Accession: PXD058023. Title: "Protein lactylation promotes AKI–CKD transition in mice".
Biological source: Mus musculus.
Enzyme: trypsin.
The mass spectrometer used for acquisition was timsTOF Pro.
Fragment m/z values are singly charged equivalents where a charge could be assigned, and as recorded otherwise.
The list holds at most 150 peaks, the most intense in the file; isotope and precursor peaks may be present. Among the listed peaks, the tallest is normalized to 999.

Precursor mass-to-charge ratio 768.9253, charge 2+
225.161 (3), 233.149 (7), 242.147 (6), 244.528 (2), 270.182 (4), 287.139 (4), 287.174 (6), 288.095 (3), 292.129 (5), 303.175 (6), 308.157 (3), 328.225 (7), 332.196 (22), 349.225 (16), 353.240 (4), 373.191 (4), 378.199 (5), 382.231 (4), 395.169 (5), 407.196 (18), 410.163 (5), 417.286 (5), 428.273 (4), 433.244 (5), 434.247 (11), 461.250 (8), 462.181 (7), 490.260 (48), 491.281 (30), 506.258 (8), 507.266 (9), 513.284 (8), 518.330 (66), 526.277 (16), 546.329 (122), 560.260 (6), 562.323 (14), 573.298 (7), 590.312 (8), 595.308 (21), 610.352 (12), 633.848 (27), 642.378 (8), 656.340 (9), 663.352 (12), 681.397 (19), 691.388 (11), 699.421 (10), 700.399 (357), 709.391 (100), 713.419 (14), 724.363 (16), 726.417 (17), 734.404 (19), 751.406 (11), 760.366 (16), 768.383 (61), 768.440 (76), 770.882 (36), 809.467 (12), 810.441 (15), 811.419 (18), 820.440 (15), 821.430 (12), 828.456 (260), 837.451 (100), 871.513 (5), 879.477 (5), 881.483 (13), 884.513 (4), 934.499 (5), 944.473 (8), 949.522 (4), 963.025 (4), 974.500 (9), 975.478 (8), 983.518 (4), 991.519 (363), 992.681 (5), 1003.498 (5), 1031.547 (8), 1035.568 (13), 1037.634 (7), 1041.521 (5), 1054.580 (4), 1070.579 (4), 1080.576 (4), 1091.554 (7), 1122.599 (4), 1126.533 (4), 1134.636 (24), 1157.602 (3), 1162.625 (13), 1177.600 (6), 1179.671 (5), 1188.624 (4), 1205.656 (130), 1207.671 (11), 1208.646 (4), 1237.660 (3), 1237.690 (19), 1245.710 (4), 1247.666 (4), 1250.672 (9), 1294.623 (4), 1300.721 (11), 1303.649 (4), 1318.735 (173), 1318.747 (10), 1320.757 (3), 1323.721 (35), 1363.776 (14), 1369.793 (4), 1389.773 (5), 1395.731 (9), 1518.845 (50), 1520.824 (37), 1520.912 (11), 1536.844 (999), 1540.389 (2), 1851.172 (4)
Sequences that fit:
#1 FALK(+86.04)YQPIDSIR [probable, 90%]
Calculated mass: 1535.8348 Da
Error: +0.8 ppm
Matched intensity: 73%
Cleavages seen: 8 of 11
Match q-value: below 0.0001
Species: Mus musculus
Measured neutral mass: 1535.836 Da
Order not fixed by the main ion series: D9-R12
Fragment ions:
y_4 490.26
y_6 700.40
y_7 828.46
y_8 991.52
y_9 1205.66
y_10 1318.74
y_11 1389.77
b_3 332.20
b_4 546.33
b_5 709.39
b_6 837.45
b_7 934.50
y_7-H2O 810.44
y_8-NH3 974.50
y_9-NH3 1188.62
y_10-H2O 1300.72
b_5-H2O 691.39
b_9-NH3++ 573.30
a_4 518.33
a_5 681.40
prec 1536.84
int(YQ) 292.13
int(LK(+86.04)) 328.23
int(K(+86.04)Y) 378.20
int(K(+86.04)YQ) 506.26
int(ALK(+86.04)Y) 562.32